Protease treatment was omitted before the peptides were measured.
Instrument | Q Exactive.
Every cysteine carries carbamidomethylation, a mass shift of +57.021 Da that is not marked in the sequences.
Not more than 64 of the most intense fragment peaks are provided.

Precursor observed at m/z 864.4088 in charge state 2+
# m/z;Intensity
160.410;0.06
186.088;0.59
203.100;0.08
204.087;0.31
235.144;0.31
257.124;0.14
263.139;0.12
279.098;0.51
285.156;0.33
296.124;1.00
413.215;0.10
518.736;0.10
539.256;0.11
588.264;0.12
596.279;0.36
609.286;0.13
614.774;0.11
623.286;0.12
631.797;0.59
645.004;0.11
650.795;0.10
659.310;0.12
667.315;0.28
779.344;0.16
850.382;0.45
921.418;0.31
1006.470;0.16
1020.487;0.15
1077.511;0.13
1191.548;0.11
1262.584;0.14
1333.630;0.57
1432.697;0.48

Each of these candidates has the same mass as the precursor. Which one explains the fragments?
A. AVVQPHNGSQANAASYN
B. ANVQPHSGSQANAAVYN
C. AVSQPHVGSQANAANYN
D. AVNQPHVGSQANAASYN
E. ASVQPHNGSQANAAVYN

Answer: B
Count the b and y ions that match: 3 for A, 14 for B, 4 for C, 5 for D and 12 for E.

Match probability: 99%
Marked peaks: 186.088 b2 | 235.144 int(VY-CO) | 257.124 int(ANA) | 263.139 int(VY) | 279.098 y2-NH3 | 285.156 b3 | 296.124 y2 | 413.215 b4 | 539.256 b11^2+ | 596.279 b12^2+ | 623.286 b13-NH3^2+ | 631.797 b13^2+ | 667.315 b14^2+ | 1006.470 b10 | 1077.511 b11 | 1191.548 b12 | 1262.584 b13 | 1333.630 b14 | 1432.697 b15